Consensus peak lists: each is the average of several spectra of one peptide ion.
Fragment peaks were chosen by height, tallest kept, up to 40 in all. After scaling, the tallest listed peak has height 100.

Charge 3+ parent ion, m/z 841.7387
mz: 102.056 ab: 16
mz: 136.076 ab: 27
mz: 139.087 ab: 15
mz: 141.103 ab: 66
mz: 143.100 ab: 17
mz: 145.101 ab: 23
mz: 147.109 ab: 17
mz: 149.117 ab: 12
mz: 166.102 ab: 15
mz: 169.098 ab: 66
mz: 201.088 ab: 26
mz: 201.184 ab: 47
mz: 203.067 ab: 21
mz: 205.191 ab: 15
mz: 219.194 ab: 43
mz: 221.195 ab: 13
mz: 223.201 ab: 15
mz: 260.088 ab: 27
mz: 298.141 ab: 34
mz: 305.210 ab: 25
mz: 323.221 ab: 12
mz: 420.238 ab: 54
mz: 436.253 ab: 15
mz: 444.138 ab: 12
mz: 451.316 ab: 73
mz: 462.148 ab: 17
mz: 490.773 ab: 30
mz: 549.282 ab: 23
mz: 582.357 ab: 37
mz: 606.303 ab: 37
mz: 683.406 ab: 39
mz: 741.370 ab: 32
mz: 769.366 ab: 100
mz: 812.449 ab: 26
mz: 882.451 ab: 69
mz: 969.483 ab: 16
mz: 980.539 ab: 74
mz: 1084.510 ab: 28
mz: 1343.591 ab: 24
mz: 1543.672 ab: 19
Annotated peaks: {"451.316": "y1 +K[iTRAQ8plex]", "582.357": "y2 +M", "683.406": "y3 +T", "812.449": "y4 +E", "980.539": "y6 +PA", "490.773": "y6^2+", "420.238": "b1 +[iTRAQ8plex]-D", "549.282": "b2 +E", "606.303": "b3 +G", "769.366": "b4 +Y", "882.451": "b5 +I", "969.483": "b6 +S", "1084.510": "b7 +D", "1343.591": "b10 +SGD", "1543.672": "b12 +AE", "741.370": "a4", "141.103": "PA-CO internal", "169.098": "PA internal", "201.088": "AE internal", "203.067": "SD internal", "260.088": "DSG internal", "298.141": "AEP internal", "102.056": "imm E", "136.076": "imm Y", "305.210": "cleaved tag"}
Likeliest peptide: [iTRAQ8plex]-DEGYISDSGDAEPAETMK[iTRAQ8plex], high
Mods: an iTRAQ 8-plex tag on the N-terminus and an iTRAQ 8-plex tag on K18 | Molecular formula: C92[13C]14H167N25[15N]2O41S | Monoisotopic mass: 2522.1944 Da | Bonds covered: 13 of 17

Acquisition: Species of origin: Escherichia coli. Fragmentation mode: HCD.